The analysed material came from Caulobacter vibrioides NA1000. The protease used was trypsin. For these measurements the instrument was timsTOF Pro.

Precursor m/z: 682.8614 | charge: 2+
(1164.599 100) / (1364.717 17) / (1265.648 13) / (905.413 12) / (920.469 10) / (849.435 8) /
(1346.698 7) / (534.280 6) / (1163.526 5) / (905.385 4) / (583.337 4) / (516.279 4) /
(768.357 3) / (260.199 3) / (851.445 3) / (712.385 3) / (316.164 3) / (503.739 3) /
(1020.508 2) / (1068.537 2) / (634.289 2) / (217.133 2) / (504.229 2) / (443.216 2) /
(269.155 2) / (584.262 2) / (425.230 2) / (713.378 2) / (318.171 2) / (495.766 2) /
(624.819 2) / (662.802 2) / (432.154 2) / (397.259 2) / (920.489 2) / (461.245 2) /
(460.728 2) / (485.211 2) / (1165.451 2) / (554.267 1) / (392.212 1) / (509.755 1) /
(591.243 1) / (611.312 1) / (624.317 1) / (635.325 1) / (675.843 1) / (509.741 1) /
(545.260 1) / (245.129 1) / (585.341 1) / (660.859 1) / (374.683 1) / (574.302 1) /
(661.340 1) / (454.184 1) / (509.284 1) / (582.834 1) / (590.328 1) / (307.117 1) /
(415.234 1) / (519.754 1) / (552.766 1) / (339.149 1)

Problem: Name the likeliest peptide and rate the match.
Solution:
1) VTPFAHEWHLK, probability 99%

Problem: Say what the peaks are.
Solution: 260.199 [y2]; 397.259 [y3]; 583.337 [y4]; 712.385 [y5]; 849.435 [y6]; 425.230 [y6(2+)]; 920.469 [y7]; 534.280 [y8(2+)]; 1164.599 [y9]; 1265.648 [y10]; 516.279 [b5]; 624.317 [y10-H2O(2+)]; 624.819 [y10-NH3(2+)]; 635.325 [b6-H2O]; 318.171 [b6-H2O(2+)]; 1364.717 [precursor]; 217.133 [internal-PF-CO]; 245.129 [internal-PF]; 316.164 [internal-PFA]

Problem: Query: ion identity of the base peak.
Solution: m/z 1164.599, ion y9, the last 9 residues (PFAHEWHLK), charge 1+.

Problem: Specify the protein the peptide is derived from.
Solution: Acyl-CoA dehydrogenase (CCNA_03184, A0A0H3CAZ0), residues 196 to 206.

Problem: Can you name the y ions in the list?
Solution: y2, y3, y4, y5, y6, y7, y8, y9 and y10.